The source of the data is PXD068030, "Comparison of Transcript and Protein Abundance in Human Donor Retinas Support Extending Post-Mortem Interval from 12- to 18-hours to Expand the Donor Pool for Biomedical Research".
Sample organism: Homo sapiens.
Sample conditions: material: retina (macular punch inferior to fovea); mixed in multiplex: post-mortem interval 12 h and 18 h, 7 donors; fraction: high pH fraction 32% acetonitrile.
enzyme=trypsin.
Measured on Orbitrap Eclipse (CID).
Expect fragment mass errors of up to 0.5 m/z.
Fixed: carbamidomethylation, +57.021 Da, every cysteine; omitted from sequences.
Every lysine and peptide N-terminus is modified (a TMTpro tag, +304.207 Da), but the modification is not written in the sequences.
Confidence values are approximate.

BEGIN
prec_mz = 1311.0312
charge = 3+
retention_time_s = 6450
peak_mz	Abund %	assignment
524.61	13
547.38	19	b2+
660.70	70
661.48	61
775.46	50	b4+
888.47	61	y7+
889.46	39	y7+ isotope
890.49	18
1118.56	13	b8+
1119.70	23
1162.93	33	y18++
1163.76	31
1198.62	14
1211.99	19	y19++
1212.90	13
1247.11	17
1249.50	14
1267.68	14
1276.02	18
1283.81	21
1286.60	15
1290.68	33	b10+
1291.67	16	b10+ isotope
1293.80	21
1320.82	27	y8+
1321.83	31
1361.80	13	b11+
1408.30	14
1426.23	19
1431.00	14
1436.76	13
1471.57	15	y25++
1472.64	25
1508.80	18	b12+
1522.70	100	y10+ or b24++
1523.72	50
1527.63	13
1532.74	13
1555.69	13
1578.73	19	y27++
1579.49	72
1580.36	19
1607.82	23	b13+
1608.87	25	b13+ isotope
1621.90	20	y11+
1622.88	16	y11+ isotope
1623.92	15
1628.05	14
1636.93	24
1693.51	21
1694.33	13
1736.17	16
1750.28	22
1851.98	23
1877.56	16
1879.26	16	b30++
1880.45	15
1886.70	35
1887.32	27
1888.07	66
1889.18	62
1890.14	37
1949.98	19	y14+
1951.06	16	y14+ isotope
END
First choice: EIIDTNGAGDAFVGGFLSQLVSDKPLTECIR - 99%
Modifications: only the fixed ones
Theoretical neutral mass: 3930.0694 Da
Mass error: +0.6 ppm
Protein: Adenosine kinase (ADK, P55263)
Residues: 308-338
Measured neutral mass: 3930.072 Da